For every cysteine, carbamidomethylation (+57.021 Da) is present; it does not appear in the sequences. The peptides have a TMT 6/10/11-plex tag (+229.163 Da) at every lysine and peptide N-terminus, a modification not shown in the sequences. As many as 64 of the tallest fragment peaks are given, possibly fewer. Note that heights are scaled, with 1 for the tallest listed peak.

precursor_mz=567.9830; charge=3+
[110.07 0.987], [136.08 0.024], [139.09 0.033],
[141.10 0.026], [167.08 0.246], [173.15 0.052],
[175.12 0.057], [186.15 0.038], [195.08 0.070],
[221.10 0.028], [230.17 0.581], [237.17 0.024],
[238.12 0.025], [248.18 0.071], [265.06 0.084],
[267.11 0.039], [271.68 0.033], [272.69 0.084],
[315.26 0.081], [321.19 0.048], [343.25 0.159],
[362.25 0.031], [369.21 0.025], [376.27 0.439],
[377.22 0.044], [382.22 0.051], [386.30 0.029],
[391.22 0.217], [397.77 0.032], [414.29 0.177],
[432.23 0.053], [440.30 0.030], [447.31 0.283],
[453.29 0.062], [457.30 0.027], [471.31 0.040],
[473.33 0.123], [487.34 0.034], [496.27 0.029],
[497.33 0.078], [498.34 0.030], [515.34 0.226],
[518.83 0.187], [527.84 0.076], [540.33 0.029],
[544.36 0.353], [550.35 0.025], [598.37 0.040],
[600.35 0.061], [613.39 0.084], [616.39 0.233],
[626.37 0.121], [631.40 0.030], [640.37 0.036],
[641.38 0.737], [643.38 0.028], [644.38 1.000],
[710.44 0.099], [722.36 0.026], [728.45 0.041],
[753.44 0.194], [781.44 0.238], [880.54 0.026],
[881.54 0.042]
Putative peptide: IATEHIPS[+79.9663]PAK
Reliability: 99%
Modifications: phosphorylation on S8
Formula: C68[13C]8H127N16[15N]2O23P
Calculated mass: 1700.9268 Da
Matched intensity: 69%
Bonds covered: 8 of 10
Source protein: Hydroxymethylglutaryl-CoA synthase, cytoplasmic (HMGCS1, Q01581)
Position in protein: 488-498
Precursor neutral mass: 1700.927 Da
Peaks accounted for: 110.07 [Imm-H]; 230.17 [cleaved tag]; 265.06 [internal-PS[+79.9663]]; 267.11 [internal-EH]; 272.69 [y3²⁺]; 315.26 [a1]; 343.25 [b1]; 376.27 [y1]; 382.22 [b5-H2O²⁺]; 386.30 [a2]; 391.22 [b5²⁺]; 414.29 [b2]; 447.31 [y2]; 487.34 [a3]; 497.33 [b3-H2O]; 515.34 [b3]; 544.36 [y3]; 613.39 [y4-H3PO4]; 616.39 [a4]; 626.37 [b4-H2O]; 644.38 [b4]; 710.44 [y5-H3PO4]; 753.44 [a5]; 781.44 [b5]

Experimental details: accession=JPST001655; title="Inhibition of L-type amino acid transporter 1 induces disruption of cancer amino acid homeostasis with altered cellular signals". The sample analysed here came from Homo sapiens. Recorded for this sample: material: biliary tract cancer cells; strain: KKU-100; time: 15 min; extract: Fe(III)-IMAC phosphopeptide enrichment. Peptides were generated by digestion with trypsin. Analysis was carried out on Q Exactive.